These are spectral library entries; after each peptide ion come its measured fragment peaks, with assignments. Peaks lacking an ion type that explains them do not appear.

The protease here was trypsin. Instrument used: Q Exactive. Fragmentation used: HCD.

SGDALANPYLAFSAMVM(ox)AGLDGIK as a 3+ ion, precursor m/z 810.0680
185.128 109 internal AL
233.128 123 internal PY-CO
260.087 478 b_3+
261.123 127 internal PY
313.115 136 b_4-H2O+
317.218 301 y_3+
331.124 474 b_4+
374.207 205 internal PYL
416.212 179 a_5+
426.197 200 b_5-H2O+
432.244 180 y_4+
444.207 338 b_5+
460.249 208 y_9++
488.248 127 internal NPYL
497.237 159 b_6-H2O+
515.245 321 b_6+
545.331 101 y_5+
602.351 606 y_6+
611.281 120 b_7-H2O+
612.259 334 b_7-NH3+
629.288 285 b_7+
673.387 740 y_7+
756.425 302 y_8-CH4SO+
820.421 999 y_8+
855.493 286 y_9-CH4SO+
889.403 211 b_9+
900.452 118 y_17++
919.490 875 y_9+
986.529 209 y_10-CH4SO+
1002.486 291 b_10+
1050.529 621 y_10+
1056.503 140 b_11-NH3+
1073.523 461 b_11+
1121.568 363 y_11+
1144.599 149 y_12-CH4SO+
1208.598 415 y_12+
1355.667 255 y_13+
1378.661 104 b_14+
1426.705 228 y_14+
Chance of being right: 99%

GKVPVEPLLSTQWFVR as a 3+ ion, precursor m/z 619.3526
159.091 144 immonium W
169.133 223 internal VP-CO
173.129 80 internal LS-CO
175.119 445 y_1+
183.149 205 internal PL-CO
186.123 374 b_2+
197.128 220 internal VP
201.123 110 internal LS
211.144 173 internal PL
267.181 167 b_3-H2O+
274.187 143 y_2+
285.192 282 b_3+
324.228 75 internal PLL
326.171 306 internal PVE
354.208 270 b_7++
410.750 110 b_8++
421.255 315 y_3+
481.313 110 b_5+
536.309 100 internal PVEPL
607.334 797 y_4+
610.358 357 b_6+
623.851 90 y_10++
649.394 107 internal PVEPLL
718.368 98 y_5-NH3+
735.392 412 y_5+
820.493 550 b_8+
836.438 379 y_6+
906.442 75 y_7-NH3+
923.471 999 y_7+
933.583 130 b_9+
1036.558 413 y_8+
1246.692 115 y_10+
Chance of being right: 99%

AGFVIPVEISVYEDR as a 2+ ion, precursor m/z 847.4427
120.081 108 immonium F
136.076 36 immonium Y
169.133 24 internal PV-CO
175.119 33 y_1+
185.164 12 internal VI-CO
197.128 27 internal PV
205.097 12 internal GF
213.159 11 internal VI
219.149 19 internal FV-CO
247.143 15 internal FV
276.134 303 b_3+
290.145 21 y_2+
304.165 42 internal GFV
326.170 26 internal PVE
347.207 229 a_4+
375.202 393 b_4+
417.248 19 internal GFVI
439.254 14 internal IPVE
460.291 107 a_5+
488.286 60 b_5+
582.248 20 y_4+
603.802 63 y_10++
660.346 23 y_11++
681.321 12 y_5+
768.350 47 y_6+
881.435 39 y_7+
1010.476 48 y_8+
1109.542 23 y_9+
1188.580 12 y_10-H2O+
1189.573 15 y_10-NH3+
1206.598 999 y_10+
1319.681 94 y_11+
Chance of being right: 99%